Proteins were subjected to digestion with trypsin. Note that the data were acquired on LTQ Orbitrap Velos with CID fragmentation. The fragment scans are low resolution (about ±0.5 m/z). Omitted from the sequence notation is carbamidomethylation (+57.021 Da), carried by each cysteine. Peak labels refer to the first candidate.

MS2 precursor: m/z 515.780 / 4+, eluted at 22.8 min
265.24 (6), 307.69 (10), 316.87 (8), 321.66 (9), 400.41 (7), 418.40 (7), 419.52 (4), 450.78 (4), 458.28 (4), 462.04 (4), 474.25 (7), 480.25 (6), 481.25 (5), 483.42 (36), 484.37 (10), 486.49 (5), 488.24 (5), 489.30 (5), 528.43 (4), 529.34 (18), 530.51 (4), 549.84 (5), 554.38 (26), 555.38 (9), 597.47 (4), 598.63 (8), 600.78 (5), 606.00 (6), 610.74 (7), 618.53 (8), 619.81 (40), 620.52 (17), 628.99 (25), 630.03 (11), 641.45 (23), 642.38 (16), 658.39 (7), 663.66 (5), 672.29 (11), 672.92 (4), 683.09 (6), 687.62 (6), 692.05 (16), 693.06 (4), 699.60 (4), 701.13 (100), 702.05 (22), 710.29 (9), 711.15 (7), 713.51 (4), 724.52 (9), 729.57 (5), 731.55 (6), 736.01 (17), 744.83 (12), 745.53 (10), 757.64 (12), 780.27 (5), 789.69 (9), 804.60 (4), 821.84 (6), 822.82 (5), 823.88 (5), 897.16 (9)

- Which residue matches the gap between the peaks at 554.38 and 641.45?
  The distance between the peaks is 87.07, which fits the residue mass of serine (S), 87.03.

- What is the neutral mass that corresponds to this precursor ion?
  The calculation (m/z − 1.00728) × 4 returns 2059.091 Da.

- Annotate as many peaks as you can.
  483.42 y4, 554.38 y5, 641.45 y6, 804.60 y7, 672.29 y11++, 701.13 y12++, 757.64 y13++, 418.40 b3, 628.99 b10++, 710.29 b11++, 789.69 b13++, 897.16 b15++, 692.05 y12-H2O++, 529.34 b4-H2O, 619.81 b10-H2O++, 484.37 y4 isotope, 530.51 b4-H2O isotope, 555.38 y5 isotope

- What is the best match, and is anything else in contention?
  K(+8.01)R(+10.01)DELGFR(+10.01)PEYSASQLK(+8.01)
Est. probability: 0.99

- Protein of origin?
  Poly [ADP-ribose] polymerase 1 (Parp1, P11103), residues 166 to 182.

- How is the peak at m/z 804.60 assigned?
  m/z 804.60 is assigned as y7, that is, the last 7 residues (YSASQLK), charge 1+.

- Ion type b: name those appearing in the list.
  b3, b10, b11, b13 and b15.

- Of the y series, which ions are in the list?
  y4, y5, y6, y7, y11, y12 and y13.